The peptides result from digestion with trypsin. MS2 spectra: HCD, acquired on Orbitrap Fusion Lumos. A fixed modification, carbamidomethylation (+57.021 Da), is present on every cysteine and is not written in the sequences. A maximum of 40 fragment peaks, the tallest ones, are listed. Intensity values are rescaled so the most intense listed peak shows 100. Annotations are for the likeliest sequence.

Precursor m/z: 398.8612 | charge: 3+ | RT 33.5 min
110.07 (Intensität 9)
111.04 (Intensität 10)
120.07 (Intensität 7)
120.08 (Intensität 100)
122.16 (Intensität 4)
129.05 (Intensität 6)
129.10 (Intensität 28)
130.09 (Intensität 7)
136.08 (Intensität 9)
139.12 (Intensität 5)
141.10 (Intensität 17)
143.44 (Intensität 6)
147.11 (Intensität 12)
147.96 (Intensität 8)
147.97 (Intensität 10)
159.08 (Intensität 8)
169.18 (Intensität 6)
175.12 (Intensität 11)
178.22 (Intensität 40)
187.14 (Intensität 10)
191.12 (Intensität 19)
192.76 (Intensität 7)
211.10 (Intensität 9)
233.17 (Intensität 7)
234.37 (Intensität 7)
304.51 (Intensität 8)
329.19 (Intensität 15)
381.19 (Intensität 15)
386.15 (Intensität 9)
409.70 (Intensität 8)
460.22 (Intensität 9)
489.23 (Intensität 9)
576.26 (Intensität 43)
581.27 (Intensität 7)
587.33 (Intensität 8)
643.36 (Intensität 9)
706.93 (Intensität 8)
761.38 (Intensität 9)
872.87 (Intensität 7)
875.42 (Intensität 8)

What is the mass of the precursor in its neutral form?
The calculation (m/z − 1.00728) × 3 returns 1193.562 Da.

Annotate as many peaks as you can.
y1 +R at 175.12; y3 +GP at 329.19; y4 +C at 489.23; y5 +S at 576.26; y6++ +K(gg) at 409.70; y7 +G at 875.42; a2 at 191.12; imm F at 120.08

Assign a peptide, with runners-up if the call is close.
FATGK(gg)SCGPR - 0.99

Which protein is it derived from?
Up-regulator of cell proliferation (URGCP, Q8TCY9), residues 717 to 726.

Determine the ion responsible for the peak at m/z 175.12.
What appears at m/z 175.12 is y1, namely the last residue (R), charge 1+.

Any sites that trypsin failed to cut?
No missed sites.

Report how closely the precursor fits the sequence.
theoretical_mz=398.8610; error=+0.5 ppm.